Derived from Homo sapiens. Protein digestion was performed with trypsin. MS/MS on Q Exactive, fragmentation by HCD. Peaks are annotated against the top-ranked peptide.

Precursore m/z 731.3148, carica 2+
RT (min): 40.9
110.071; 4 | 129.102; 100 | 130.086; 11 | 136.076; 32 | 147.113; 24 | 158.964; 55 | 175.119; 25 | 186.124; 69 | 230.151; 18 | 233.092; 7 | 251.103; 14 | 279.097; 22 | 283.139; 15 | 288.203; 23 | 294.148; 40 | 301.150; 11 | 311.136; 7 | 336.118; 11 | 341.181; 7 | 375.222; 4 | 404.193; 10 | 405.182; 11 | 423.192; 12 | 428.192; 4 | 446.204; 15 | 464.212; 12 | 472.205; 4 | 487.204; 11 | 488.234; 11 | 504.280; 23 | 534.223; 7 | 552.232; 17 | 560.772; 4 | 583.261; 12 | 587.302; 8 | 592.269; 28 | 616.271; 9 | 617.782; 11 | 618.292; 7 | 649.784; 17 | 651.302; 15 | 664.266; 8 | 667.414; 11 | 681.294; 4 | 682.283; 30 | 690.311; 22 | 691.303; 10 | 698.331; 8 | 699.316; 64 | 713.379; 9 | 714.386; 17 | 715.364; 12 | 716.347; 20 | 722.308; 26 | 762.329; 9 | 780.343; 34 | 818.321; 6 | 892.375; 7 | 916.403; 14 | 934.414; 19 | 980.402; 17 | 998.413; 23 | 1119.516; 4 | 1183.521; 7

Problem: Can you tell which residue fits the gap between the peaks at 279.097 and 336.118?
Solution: The interval measures 57.021 and matches glycine (G), residue mass 57.021.

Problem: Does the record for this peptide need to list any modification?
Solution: Yes. Mods: dioxidation on W5 and oxidation on M10.

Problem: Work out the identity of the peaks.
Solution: 147.113 y1+, 294.148 y2+, 423.192 y3+, 552.232 y4+, 651.302 y5+, 780.343 y6+, 998.413 y7+, 1183.521 y9+, 592.269 y9++, 649.784 y10++, 279.097 b2+, 336.118 b3+, 464.212 b4+, 682.283 b5+, 129.102 y1-H2O+, 130.086 y1-NH3+, 230.151 y2-CH4SO+, 405.182 y3-H2O+, 488.234 y4-CH4SO+, 534.223 y4-H2O+, 587.302 y5-CH4SO+, 716.347 y6-CH4SO+, 762.329 y6-H2O+, 934.414 y7-CH4SO+, 980.402 y7-H2O+, 583.261 y9-H2O++, 617.782 y10-CH4SO++, 446.204 b4-H2O+, 664.266 b5-H2O+, 892.375 b7-H2O+, 251.103 a2+, 699.316 precursor-CH4SO++, 722.308 precursor-H2O++, 186.124 int(GK), 301.150 int(DGK), 404.193 int(GKW[+31.9898]), 487.204 int(EVEE), 136.076 immonium Y

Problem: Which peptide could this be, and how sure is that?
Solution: YDGKW[+31.9898]EVEEM[+15.9949]K, 90%

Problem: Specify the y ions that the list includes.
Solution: y1, y2, y3, y4, y5, y6, y7, y9 and y10.